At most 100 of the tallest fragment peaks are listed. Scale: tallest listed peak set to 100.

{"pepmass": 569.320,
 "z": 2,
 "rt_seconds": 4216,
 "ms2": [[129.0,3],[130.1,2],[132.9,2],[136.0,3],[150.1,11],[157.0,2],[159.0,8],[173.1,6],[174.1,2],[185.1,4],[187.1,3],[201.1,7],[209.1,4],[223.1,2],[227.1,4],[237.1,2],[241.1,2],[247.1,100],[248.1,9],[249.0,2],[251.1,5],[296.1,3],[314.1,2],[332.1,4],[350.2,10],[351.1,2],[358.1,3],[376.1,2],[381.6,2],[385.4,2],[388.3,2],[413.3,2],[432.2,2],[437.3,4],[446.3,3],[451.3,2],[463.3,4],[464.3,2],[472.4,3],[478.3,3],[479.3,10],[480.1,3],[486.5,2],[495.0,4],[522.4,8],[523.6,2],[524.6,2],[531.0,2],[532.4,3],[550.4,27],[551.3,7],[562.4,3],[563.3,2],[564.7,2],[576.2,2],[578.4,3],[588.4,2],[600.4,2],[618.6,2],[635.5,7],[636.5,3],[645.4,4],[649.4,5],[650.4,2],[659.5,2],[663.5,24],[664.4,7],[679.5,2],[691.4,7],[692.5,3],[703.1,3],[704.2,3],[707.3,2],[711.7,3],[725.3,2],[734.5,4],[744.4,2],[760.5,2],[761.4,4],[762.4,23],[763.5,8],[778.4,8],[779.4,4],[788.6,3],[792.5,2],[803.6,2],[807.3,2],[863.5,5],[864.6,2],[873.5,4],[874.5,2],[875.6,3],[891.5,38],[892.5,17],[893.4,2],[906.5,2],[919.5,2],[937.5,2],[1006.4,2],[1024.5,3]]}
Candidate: LSLVHIVEPM
Posterior probability: 0.65
Close rivals: LSIVHIVEPM [0.30]
These differ only by I and L, which have the same mass.
Observed mass: 1136.625 Da
Interpreted peaks (top candidate):
mz,ion
150.1,y1
173.1,a2
201.1,b2
247.1,y2
296.1,b3-H2O
358.1,y3-H2O
376.1,y3
413.3,b4
532.4,b5-H2O
550.4,b5
551.3,b5 isotope
645.4,b6-H2O
663.5,b6
664.4,b6 isotope
707.3,y6-H2O
734.5,a7
762.4,b7
763.5,b7 isotope
863.5,a8
873.5,b8-H2O
874.5,b8-H2O isotope
891.5,b8
892.5,b8 isotope
1024.5,y9

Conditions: The peptides result from digestion with trypsin. Precursors were fragmented using HCD; instrument: Orbitrap Fusion. MS2 resolution: low (0.5 m/z tolerance).